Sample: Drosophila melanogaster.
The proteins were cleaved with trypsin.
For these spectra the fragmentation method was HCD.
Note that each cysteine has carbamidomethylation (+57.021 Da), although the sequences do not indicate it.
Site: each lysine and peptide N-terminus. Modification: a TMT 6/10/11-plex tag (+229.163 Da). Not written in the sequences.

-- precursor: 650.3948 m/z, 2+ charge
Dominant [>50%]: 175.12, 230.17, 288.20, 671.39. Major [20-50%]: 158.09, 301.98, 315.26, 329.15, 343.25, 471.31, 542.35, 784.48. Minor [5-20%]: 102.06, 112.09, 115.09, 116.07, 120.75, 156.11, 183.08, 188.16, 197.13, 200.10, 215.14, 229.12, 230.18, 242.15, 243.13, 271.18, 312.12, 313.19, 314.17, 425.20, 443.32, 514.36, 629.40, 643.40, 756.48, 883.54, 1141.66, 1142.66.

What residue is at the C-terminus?
Residue: arginine (R).

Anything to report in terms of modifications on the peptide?
No, there is none to report.

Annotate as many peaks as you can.
y1 175.12
y2 288.20
y5 629.40
b1 343.25
b2 471.31
b3 542.35
b4 671.39
b5 784.48
b6 883.54
y1-NH3 158.09
y2-NH3 271.18
a1 315.26
a2 443.32
a3 514.36
a4 643.40
a5 756.48
QA internal 200.10
EL-CO internal 215.14
VE internal 229.12
EL internal 243.13
AEL internal 314.17
QAE internal 329.15
E immonium 102.06
R-NH3 immonium 112.09
cleaved tag 230.17

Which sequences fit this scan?
#1 LQAELVELR | 0.99

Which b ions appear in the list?
b1, b2, b3, b4, b5 and b6.

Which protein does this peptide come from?
RE28931p (Boh2, Q8MZ05), residues 232 to 240.